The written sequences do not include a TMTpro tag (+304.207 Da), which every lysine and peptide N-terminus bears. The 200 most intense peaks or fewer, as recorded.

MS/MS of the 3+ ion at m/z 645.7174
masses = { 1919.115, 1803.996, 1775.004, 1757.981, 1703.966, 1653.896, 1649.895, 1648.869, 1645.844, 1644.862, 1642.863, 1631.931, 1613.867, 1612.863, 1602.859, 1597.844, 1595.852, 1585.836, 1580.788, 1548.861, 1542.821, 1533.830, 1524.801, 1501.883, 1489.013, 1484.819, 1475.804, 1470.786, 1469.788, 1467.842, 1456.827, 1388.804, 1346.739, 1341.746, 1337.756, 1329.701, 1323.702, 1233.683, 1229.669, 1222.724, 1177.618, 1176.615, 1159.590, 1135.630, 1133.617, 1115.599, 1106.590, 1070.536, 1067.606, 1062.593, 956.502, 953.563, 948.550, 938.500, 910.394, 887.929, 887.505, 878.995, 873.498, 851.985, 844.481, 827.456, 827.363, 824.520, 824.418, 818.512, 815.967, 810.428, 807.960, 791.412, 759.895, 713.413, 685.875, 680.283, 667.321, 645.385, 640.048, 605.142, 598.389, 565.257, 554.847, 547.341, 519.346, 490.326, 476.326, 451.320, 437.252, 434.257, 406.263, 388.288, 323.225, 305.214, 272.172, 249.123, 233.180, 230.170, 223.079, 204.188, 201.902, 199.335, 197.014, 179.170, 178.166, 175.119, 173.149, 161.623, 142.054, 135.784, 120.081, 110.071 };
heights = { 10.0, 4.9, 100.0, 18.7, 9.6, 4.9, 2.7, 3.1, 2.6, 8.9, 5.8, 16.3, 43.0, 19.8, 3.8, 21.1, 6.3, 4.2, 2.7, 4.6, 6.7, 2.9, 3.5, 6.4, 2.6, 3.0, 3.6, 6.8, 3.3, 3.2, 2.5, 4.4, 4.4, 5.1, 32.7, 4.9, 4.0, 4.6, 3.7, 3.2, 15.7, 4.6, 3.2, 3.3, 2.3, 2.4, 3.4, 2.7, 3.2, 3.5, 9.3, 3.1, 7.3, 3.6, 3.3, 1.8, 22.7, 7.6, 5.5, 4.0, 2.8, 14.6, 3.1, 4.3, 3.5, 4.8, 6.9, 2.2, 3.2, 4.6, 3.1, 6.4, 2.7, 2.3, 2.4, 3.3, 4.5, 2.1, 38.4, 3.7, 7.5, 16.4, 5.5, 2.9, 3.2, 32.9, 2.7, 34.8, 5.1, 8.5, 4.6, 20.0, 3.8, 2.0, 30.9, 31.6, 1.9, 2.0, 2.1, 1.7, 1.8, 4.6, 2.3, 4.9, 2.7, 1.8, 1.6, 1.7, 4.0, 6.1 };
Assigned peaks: 451.32 -> y1 +K; 598.39 -> y2 +F; 713.41 -> y3 +D; 827.46 -> y4 +N; 956.50 -> y5 +E; 1388.80 -> y6 +K; 1501.88 -> y7 +I; 434.26 -> b1 +E; 547.34 -> b2 +I; 490.33 -> b3++ +K; 554.85 -> b4++ +E; 1222.72 -> b5 +N; 1337.76 -> b6 +D; 1484.82 -> b7 +F; 810.43 -> y4-NH3; 938.50 -> y5-H2O; 406.26 -> a1; 519.35 -> a2; 1456.83 -> a7; 640.05 -> p-NH3+++; 120.08 -> Imm-F; 305.21 -> whole tag
Candidates, best first:
* EIKENDFK - 99%
Chemical formula: C69[13C]21H146N14[15N]6O25
Calculated mass: 1934.1295 Da
Error: +0.5 ppm
Cleavages seen: 7 of 7
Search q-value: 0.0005
Precursor neutral mass: 1934.130 Da
Order not fixed by the main ion series: none

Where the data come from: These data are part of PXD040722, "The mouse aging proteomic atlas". The sample was taken from Mus musculus. Conditions of this sample: strain: C57BL/6J; genotype: wild type; mixed in run: ages 6, 15, 24 and 30 months. The enzyme used for digestion was trypsin. Spectra were acquired on Orbitrap Fusion Lumos.